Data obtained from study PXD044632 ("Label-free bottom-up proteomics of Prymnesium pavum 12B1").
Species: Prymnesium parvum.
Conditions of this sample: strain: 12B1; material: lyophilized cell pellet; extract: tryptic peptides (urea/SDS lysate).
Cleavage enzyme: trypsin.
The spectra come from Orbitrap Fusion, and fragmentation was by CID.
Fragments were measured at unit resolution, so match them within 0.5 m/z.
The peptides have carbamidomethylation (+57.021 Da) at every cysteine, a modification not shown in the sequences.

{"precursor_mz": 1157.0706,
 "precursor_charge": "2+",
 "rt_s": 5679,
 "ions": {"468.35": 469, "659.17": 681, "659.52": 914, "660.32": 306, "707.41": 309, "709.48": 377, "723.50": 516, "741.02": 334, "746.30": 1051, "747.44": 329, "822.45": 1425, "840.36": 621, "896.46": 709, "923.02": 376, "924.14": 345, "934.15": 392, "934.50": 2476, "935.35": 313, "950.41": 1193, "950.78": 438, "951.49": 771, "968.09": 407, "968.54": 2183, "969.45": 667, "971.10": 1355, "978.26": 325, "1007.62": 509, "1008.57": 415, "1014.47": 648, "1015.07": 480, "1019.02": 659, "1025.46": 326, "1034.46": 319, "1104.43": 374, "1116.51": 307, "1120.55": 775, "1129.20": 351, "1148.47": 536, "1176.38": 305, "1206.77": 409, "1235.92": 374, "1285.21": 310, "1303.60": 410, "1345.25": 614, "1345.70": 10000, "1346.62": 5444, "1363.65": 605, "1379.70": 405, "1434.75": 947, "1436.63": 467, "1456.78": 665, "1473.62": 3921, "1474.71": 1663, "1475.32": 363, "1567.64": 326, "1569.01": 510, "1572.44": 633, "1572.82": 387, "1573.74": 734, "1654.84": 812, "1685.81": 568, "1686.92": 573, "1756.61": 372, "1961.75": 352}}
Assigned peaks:
659.52 → y5
723.50 → b8-H2O
746.30 → y6
747.44 → y6 isotope
822.45 → b9-H2O
840.36 → b9
934.50 → y8
935.35 → y8 isotope
950.41 → b10-H2O
968.54 → b10
969.45 → b10 isotope
971.10 → y17++
1014.47 → y18++
1120.55 → y9
1345.70 → y11
1346.62 → y11 isotope
1379.70 → b13
1436.63 → b14
1473.62 → y12
1474.71 → y12 isotope
1567.64 → b15
1572.82 → y13
1654.84 → b16
1685.81 → y14
1686.92 → y14 isotope
Proposed peptide: LTASPSALVQPQWGMSPQMQR, probability 99%
Elemental formula: C100H161N29O30S2 | Calculated monoisotopic mass: 2312.1406 Da | Cleavages seen: 11 of 20 | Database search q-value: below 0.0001 | From protein: Histidine kinase/HSP90-like ATPase domain-containing protein (AB1Y20_002618, A0AB34JB56) | Position in protein: 652-672 | Precursor neutral mass: 2312.127 Da | Residues the ladder does not order: L1-A3, P5-A7, P11-Q12, P17-R21